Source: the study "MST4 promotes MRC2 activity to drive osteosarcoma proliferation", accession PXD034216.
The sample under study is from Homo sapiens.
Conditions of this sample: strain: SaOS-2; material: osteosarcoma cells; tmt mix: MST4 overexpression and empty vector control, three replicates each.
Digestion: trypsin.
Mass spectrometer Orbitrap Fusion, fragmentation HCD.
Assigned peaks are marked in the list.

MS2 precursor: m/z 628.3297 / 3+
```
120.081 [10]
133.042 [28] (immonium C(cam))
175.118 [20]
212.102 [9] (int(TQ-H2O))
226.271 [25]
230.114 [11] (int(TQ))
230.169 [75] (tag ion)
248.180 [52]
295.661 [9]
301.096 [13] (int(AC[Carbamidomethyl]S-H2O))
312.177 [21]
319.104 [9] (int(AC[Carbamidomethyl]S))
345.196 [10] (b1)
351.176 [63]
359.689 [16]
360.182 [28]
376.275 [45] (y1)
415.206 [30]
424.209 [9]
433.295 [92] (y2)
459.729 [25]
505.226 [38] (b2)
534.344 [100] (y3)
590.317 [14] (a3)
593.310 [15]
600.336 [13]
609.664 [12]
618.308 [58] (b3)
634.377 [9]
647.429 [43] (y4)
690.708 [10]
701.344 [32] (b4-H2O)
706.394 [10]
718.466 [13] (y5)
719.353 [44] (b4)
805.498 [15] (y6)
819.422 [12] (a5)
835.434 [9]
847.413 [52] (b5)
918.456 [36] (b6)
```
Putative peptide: [TMT6plex]-DC[Carbamidomethyl]LTQAC[Carbamidomethyl]SALTGK[TMT6plex], confident
Modified residues: a TMT 6/10/11-plex tag on the N-terminus, carbamidomethylation on C2, carbamidomethylation on C7 and a TMT 6/10/11-plex tag on K13
Monoisotopic mass: 1881.9694 Da
Error: -1.1 ppm
Source protein: ADP-ribosylation factor-related protein 1 (ARFRP1, Q13795)
Order not shown by the fragments: none